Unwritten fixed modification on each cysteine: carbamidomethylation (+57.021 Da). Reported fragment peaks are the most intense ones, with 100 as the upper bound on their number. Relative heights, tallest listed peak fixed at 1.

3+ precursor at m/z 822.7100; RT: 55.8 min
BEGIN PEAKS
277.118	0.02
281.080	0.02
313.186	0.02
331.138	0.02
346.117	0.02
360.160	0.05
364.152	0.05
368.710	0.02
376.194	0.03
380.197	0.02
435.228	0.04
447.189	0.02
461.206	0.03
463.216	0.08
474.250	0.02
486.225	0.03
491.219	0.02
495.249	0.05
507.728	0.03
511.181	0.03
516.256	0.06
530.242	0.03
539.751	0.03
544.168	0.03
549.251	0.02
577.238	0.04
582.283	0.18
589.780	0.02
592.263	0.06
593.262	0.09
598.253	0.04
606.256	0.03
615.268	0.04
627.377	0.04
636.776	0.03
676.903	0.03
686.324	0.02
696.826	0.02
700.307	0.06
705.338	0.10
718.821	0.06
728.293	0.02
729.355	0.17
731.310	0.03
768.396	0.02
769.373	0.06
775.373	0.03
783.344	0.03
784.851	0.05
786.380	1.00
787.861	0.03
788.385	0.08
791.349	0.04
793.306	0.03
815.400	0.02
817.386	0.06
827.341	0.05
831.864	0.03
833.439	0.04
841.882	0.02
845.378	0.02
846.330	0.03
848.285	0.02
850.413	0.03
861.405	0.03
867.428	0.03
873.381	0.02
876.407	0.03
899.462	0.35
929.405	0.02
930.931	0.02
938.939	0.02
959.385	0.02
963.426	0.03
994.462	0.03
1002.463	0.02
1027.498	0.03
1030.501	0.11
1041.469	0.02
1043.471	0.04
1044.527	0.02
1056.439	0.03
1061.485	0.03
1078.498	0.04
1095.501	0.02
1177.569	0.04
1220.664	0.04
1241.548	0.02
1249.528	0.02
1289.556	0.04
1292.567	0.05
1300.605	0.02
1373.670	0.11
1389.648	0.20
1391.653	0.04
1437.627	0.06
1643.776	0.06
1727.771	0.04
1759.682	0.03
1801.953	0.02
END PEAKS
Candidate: TDFVELGNSNPDFMLGFSNSFK
Match probability: 0.99
Alternatives: none
Modified residues: none
Precursor error: -5.2 ppm
Intensity explained: 48%
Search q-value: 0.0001
From protein: TonB-linked outer membrane protein, SusC/RagA family (SAMN05444388_10228, A0A1M5IBV6)
Residues: 830-851
Organism: Flavobacterium johnsoniae
Precursor neutral mass: 2465.108 Da
Annotated peaks: 495.249 [y4]; 582.283 [y5]; 729.355 [y6]; 786.380 [y7]; 899.462 [y8]; 1030.501 [y9]; 1177.569 [y10]; 1389.648 [y12]; 1002.463 [y18++]; 364.152 [b3]; 463.216 [b4]; 592.263 [b5]; 705.338 [b6]; 876.407 [b8]; 963.426 [b9]; 1289.556 [b12]; 686.324 [y12-H2O++]; 1043.471 [y19-NH3++]

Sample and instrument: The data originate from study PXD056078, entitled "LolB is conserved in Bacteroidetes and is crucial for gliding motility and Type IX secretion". Sample: Flavobacterium johnsoniae. Cleaved with trypsin. Source instrument: timsTOF Pro.